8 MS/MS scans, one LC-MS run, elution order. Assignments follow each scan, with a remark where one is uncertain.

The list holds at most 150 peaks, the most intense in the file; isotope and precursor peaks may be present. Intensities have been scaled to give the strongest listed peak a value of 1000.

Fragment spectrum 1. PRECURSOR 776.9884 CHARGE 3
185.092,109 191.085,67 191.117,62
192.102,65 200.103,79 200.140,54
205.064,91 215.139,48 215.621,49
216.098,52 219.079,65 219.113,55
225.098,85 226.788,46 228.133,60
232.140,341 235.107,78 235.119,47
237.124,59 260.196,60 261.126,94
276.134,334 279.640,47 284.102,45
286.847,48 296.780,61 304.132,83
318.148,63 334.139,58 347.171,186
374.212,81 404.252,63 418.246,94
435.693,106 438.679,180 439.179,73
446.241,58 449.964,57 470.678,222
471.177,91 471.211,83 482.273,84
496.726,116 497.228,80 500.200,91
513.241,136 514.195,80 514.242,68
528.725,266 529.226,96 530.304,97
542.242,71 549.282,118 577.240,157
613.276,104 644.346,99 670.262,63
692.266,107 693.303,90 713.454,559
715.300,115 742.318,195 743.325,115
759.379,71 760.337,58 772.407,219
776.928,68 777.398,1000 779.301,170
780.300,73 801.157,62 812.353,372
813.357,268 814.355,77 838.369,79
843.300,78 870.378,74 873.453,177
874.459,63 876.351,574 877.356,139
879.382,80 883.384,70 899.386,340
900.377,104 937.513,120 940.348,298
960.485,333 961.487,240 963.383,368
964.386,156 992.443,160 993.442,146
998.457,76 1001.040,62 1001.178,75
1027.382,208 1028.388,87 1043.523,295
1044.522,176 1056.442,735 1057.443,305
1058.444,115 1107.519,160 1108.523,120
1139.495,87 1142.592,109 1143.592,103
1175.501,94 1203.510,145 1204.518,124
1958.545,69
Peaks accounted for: b11 1056.442, y2 232.140, b11 iso1 1057.443, y8 940.348, b11 2+ 528.725, y8 2+ 470.678, y9 1027.382, b7 742.318, y3 347.171, b11-CH4SO 992.443, b11-CH4SO iso1 993.442, b12 1203.510, b12 iso1 1204.518, b6-CH4SO 549.282, b11 iso2 1058.444, b7 iso1 743.325, b9 2+ 435.693, b6 613.276, b11 2+ iso1 529.226, y8 2+ iso1 471.177, y9 iso1 1028.388, b10 2+ 471.211, y9 2+ 514.195, internal-AGA 200.103, y7 843.300, b9 870.378, b5 542.242, a5 514.242, a2 191.085, b2 219.079, b3 318.148, internal-ADF 334.139
Best candidate: M[Oxidation]AVSHAEAGADFVSPSDM[Dioxidation]MDGR
Assignment confidence: weak
Next best: M[Oxidation]AVSHAEAGADFVSPSDMM[Dioxidation]DGR - weak
From protein: Delta-aminolevulinic acid dehydratase (hemB, Q8KCJ0)

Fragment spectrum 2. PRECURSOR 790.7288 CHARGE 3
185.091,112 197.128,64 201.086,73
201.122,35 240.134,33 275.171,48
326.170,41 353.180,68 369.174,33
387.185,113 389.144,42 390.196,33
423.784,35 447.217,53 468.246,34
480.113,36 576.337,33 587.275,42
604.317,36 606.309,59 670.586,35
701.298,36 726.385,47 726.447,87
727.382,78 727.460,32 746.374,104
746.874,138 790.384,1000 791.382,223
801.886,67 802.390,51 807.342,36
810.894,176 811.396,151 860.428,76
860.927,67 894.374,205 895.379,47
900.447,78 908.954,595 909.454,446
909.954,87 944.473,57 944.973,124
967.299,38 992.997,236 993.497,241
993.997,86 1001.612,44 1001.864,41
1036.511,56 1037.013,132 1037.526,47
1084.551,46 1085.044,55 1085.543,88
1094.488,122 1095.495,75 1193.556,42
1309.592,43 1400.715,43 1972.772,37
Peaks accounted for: precursor 3+ 790.384, y18 2+ 908.954, y18 2+ iso1 909.454, y20 2+ iso1 993.497, y20 2+ 992.997, y16 2+ 810.894, y16 2+ iso1 811.396, y15 2+ iso1 746.874, y21 2+ iso1 1037.013, y19 2+ iso1 944.973, internal-VEAS 387.185, y15 2+ 746.374, y18 2+ iso2 909.954, y20 2+ iso2 993.997, y18-NH3 2+ 900.447, y17 2+ 860.428, b2 201.086, internal-APSP 353.180, y17 2+ iso1 860.927, y16-H2O 2+ 801.886, y19 2+ 944.473, y21 2+ 1036.511, y16-H2O 2+ iso1 802.390, internal-PVE 326.170
Best candidate: EAPSPAPVEASSAVSTENGSGIRR at M+1
Assignment confidence: strong
Chemical formula: C97H161N31O38 | Theoretical neutral mass: 2368.1619 Da | From protein: Uncharacterized protein (CT1940, Q8KB51)

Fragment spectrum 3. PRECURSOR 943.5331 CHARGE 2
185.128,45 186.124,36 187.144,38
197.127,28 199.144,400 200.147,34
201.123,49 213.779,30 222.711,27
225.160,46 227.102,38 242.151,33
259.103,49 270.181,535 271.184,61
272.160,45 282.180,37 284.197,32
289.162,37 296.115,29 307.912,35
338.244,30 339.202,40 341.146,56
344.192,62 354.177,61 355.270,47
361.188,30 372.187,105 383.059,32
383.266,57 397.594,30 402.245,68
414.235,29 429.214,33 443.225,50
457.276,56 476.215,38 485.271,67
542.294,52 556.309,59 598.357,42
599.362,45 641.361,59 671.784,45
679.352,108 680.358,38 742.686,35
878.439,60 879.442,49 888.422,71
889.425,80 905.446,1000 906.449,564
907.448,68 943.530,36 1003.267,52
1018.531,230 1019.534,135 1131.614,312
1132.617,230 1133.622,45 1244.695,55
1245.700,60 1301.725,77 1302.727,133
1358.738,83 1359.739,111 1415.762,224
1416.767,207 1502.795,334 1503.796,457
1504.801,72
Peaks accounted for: y7 905.446, y7 iso1 906.449, b3 270.181, y14 iso1 1503.796, b2 199.144, y14 1502.795, y9 1131.614, y8 1018.531, y9 iso1 1132.617, y13 1415.762, y13 iso1 1416.767, y8 iso1 1019.534, y11 iso1 1302.727, y12 iso1 1359.739, y5 679.352, y12 1358.738, y7-NH3 iso1 889.425, y11 1301.725, y14 iso2 1504.801, y7-NH3 888.422, y3 402.245, y7 iso2 907.448, b3 iso1 271.184, y10 iso1 1245.700, b8 641.361, b4 383.266, internal-PEN 341.146, y10 1244.695, internal-IS 201.123, internal-SGGG 259.103, a4 355.270, internal-AIS 272.160, y9 iso2 1133.622, internal-AI 185.128, y5 iso1 680.358, internal-PE 227.102, y2 289.162, b2 iso1 200.147, internal-VAI 284.197
Best candidate: VVAISGGGILIPENYLNR at M+1
Assignment confidence: very strong
Chemical formula: C85H141N23O25 | Theoretical neutral mass: 1884.0469 Da | From protein: Response regulator (CT2059, Q8KAU3)

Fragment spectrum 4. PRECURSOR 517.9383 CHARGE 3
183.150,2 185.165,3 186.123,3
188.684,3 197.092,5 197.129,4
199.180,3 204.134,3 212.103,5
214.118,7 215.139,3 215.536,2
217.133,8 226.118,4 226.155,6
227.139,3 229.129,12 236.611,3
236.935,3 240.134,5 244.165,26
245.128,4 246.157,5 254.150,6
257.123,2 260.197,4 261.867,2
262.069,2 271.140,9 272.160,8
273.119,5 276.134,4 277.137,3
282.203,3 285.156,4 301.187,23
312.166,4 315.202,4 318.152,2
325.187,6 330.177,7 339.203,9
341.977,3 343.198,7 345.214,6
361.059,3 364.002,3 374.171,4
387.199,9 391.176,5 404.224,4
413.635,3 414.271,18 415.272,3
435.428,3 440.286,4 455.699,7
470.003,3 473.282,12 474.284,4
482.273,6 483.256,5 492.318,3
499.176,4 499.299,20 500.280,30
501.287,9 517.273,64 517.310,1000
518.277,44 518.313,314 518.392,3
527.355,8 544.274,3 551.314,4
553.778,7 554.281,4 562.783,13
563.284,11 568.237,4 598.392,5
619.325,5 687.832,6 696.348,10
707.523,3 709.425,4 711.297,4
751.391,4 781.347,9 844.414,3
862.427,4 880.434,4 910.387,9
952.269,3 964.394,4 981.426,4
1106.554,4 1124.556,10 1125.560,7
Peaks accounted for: y2 244.165, b7 781.347, b8 910.387, b3 271.140, b2 214.118, y3 345.214, y2-H2O 226.155, b2-NH3 197.092, y4-H2O 440.286, b9 981.426, b9-NH3 964.394, y2-NH3 227.139, a2 186.123
Best candidate: VNGLPFEEALLTPK with an aluminium ion in place of three protons (+23.958 Da); the site is not settled
Assignment confidence: strong
From protein: Large ribosomal subunit protein uL15 (rplO, Q8KAJ0)

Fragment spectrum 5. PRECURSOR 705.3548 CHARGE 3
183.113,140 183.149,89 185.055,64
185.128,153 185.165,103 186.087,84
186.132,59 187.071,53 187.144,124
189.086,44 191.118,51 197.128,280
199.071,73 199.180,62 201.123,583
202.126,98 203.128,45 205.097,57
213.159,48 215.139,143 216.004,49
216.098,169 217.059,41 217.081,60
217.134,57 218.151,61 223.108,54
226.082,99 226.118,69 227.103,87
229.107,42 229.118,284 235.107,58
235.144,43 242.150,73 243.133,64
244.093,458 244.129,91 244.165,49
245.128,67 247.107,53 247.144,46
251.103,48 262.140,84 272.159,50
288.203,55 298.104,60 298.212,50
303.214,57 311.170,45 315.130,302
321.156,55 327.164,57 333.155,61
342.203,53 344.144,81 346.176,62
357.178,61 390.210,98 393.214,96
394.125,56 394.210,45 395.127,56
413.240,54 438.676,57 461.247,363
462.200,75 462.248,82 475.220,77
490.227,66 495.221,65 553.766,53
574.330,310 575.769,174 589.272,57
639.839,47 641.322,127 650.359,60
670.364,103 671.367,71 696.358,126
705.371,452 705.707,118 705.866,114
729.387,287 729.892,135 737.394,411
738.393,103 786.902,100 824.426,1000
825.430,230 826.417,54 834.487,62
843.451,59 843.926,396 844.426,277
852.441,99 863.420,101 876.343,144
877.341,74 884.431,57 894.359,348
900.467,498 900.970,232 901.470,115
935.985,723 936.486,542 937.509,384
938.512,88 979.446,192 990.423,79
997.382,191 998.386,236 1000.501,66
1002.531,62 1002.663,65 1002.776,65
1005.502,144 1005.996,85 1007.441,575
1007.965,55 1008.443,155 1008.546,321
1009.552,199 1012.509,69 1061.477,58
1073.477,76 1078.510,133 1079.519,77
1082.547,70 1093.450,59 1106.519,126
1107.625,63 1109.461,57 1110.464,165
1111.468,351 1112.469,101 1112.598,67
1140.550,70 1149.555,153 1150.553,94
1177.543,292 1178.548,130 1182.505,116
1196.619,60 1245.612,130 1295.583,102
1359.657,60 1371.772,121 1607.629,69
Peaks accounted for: y7 824.426, y18 2+ 935.985, internal-SI 201.123, b10 1007.441, y18 2+ iso1 936.486, y17 2+ 900.467, b2 244.093, y6 737.394, y16 2+ 843.926, y8 937.509, y4 461.247, b9 894.359, y9 1008.546, y5 574.330, b3 315.130, b12 1177.543, y16 2+ iso1 844.426, y17 2+ iso1 900.970, y7 iso1 825.430, y9 iso1 1009.552, a10 979.446, a2 216.098, b10 iso1 1008.443, a12 1149.555, internal-AL 185.128, b9-H2O 876.343, internal-SI-H2O 183.113, a11 1078.510, b12 iso1 1178.548, b11 1106.519, y17 2+ iso2 901.470, y6 iso1 738.393, internal-IV-CO 185.165, y15 2+ 786.902, b2-H2O 226.082, y3 390.210, internal-SI iso1 202.126, a12 iso1 1150.553, y8 iso1 938.512, y4 iso1 462.248, a11 iso1 1079.519, b9-H2O iso1 877.341, y19 2+ 1000.501, y10 1107.625, b3-NH3 298.104, b14-H2O 1359.657, internal-SY-CO 223.108, internal-ASI 272.159, internal-IV 213.159, internal-SY 251.103
Best candidate: NEALNDGASIVALSYIASQR + a sodium ion in place of a proton (+21.982 Da) (site open)
Assignment confidence: strong
From protein: Enoyl-[acyl-carrier-protein] reductase [NADH] (fabI, Q8KFH6)

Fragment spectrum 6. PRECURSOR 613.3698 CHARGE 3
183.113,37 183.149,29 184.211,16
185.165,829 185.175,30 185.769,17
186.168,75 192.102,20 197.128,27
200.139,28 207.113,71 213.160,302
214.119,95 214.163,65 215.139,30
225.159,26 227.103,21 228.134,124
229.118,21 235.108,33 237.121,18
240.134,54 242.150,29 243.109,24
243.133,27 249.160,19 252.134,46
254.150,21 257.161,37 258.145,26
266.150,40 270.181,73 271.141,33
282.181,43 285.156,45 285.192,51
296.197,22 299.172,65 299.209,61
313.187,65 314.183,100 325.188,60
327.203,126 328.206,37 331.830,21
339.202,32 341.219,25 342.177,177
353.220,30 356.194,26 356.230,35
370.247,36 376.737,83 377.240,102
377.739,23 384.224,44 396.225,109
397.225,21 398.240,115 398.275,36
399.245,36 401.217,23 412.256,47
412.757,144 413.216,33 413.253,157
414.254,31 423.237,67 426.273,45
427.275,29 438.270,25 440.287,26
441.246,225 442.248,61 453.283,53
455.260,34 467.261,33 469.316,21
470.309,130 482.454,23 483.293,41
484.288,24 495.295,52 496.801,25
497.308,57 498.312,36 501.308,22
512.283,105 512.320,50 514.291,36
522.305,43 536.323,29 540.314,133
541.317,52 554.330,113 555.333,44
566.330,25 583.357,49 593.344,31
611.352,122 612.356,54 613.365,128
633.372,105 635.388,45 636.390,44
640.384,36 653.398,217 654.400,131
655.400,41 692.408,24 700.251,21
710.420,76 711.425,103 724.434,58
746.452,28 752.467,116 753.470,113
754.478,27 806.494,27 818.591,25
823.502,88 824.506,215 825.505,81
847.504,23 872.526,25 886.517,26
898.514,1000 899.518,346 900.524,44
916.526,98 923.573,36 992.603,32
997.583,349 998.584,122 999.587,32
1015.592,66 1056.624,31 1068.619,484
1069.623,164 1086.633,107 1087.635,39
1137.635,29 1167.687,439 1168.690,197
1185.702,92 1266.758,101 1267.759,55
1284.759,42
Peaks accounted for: y8-H2O 898.514, a2 185.165, y10-H2O 1068.619, y11-H2O 1167.687, y9-H2O 997.583, y8-H2O iso1 899.518, b2 213.160, b8 653.398, y11-H2O iso1 1168.690, y10-H2O iso1 1069.623, b8 iso1 654.400, y4 470.309, precursor 3+ 613.365, b4 327.203, internal-VGA 228.134, y9-H2O iso1 998.584, b9 752.467, b7 554.330, b9 iso1 753.470, y10 1086.633, y5 633.372, y12-H2O 1266.758, y8 916.526, internal-VGG 214.119, y11 1185.702, b10 823.502, a2 iso1 186.168, b3 270.181, y9 1015.592, internal-VGGV 313.187, b2 iso1 214.163, a4 299.209, y12-H2O iso1 1267.759, internal-AVS-H2O 240.134, y4-NH3 453.283, internal-GVGA 285.156, b5 426.273, b8-H2O 635.388, b7 iso1 555.333, y8-H2O iso2 900.524, y12 1284.759, b8 iso2 655.400, b6 483.293, y10 iso1 1087.635, b4 iso1 328.206, y2-NH3 257.161, a5 398.275, y3-NH3 356.230, internal-GGVG 271.141, y9-H2O iso2 999.587, b7-H2O 536.323, y6 746.452, b9 iso2 754.478, internal-T[Dehydrated]L 197.128, internal-AVS 258.145, internal-AVVA 341.219, internal-PVV 296.197
Best candidate: IVGGVGAVVAVST[Dehydrated]LYPVVR
Assignment confidence: weak
Next best: IVGGVGAVVAVS[Dehydrated]TLYPVVR - very weak
From protein: Cytochrome b6-f complex iron-sulfur subunit (petC, Q9F722)

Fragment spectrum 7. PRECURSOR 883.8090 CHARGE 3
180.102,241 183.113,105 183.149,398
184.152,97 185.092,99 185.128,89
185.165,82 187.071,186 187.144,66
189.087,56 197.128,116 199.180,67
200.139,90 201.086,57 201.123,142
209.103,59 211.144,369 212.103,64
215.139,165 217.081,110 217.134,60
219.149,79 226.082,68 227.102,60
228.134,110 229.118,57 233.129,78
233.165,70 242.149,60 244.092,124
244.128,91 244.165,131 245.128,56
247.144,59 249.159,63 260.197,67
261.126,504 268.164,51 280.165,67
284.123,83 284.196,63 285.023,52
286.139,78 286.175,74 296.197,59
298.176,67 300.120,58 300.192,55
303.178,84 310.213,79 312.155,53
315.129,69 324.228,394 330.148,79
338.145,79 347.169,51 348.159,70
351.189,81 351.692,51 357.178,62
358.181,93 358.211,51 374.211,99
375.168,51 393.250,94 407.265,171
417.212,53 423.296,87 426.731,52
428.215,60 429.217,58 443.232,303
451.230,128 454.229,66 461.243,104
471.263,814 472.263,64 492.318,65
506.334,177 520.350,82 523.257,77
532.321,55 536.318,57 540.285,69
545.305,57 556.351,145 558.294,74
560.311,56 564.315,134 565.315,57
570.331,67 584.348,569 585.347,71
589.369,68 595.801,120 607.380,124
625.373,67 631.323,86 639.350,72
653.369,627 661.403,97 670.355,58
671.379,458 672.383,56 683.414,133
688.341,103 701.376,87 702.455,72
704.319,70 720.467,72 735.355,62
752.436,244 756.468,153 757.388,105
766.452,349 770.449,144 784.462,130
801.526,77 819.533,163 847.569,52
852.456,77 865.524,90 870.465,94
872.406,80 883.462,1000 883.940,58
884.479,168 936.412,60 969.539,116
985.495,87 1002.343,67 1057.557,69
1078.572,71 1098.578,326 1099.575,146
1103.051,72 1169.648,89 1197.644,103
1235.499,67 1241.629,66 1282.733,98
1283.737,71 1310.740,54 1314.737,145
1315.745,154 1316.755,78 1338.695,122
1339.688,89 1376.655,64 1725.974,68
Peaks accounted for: b10 1098.578, y3 407.265, b10 iso1 1099.575, y11 1338.695, b9 969.539, b11 1197.644, a12 1282.733, b8 870.465, y11 iso1 1339.688, b2 185.128, a11 1169.648, b8-H2O 852.456, a12 iso1 1283.737, y9 1078.572, y2 260.197, y10 1241.629, b6 670.355, b12 1310.740, b8-H2O 2+ 426.731
Best candidate: LADRVDLSVEVLPYNTEVIDFIK at M+1
Assignment confidence: strong
Chemical formula: C121H194N28O38 | Theoretical neutral mass: 2647.4109 Da | From protein: NoeC protein (CT0172, Q8KFZ8)

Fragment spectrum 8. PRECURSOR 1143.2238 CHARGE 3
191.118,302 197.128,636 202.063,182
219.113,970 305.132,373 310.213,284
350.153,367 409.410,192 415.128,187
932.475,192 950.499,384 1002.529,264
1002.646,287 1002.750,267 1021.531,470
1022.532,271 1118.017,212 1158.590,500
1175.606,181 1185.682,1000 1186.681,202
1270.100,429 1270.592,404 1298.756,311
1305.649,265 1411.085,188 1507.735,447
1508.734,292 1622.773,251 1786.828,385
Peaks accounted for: b2 219.113, internal-VP 197.128, y10 1158.590, y9 1021.531, y13 1507.735, y22 2+ 1270.100, y22 2+ iso1 1270.592, y8 950.499, b3 350.153, a2 191.118, y13 iso1 1508.734, internal-PVL 310.213, y9 iso1 1022.532, y11 1305.649, y14 1622.773, y8-H2O 932.475
Best candidate: FAMVPVLEPASQQELYDAMFHAFELSEAVR at M+2
Assignment confidence: strong
Chemical formula: C156H233N37O46S2 | Theoretical neutral mass: 3424.6472 Da | From protein: Indolepyruvate oxidoreductase subunit IorA (CT0114, Q8KG54)

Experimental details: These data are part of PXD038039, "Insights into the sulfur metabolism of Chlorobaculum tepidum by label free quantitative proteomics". The material is from Chlorobaculum tepidum TLS. Recorded for this sample: material: whole cell lysate; time: 20 hours post incubation. Proteolysis: trypsin. Fragment ions were generated by HCD.